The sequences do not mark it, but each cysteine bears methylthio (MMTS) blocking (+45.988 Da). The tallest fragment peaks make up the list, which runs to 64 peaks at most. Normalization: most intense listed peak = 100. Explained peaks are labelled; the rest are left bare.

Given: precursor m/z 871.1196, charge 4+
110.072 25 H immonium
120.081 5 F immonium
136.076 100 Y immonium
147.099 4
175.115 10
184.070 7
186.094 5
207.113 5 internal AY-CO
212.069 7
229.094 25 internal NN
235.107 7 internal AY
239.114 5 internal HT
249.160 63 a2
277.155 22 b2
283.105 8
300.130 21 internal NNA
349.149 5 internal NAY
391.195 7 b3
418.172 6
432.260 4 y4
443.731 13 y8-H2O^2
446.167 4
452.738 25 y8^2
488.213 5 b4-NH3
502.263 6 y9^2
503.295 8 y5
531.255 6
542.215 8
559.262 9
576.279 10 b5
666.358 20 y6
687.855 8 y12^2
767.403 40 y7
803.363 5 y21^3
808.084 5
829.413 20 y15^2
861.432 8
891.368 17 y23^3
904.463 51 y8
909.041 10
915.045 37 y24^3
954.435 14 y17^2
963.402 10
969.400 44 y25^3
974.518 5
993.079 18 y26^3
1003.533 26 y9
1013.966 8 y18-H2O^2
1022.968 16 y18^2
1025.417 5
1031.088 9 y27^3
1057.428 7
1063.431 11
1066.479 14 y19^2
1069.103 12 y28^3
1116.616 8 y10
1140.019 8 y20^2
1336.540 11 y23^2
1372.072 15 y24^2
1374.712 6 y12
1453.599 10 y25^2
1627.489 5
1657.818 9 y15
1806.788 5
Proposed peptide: YLNNAYACDEFSHTCPADEEIVHTYASVAR
Assignment confidence: 99%
Lower-ranked matches: n/a
Calculated monoisotopic mass: 3480.4519 Da
Share of listed intensity explained: 85%
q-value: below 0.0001
Observed mass: 3480.449 Da

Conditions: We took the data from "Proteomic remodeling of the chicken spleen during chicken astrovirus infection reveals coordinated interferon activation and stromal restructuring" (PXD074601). organism=Gallus gallus. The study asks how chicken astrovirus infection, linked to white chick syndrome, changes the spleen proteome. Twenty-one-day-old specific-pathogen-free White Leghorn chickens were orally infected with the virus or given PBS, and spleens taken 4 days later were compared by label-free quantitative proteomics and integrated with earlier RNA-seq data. Sample conditions: strain: specific-pathogen-free White Leghorn; material: spleen; time: 4 days post-infection. enzyme=trypsin. Note that the instrument was Q Exactive.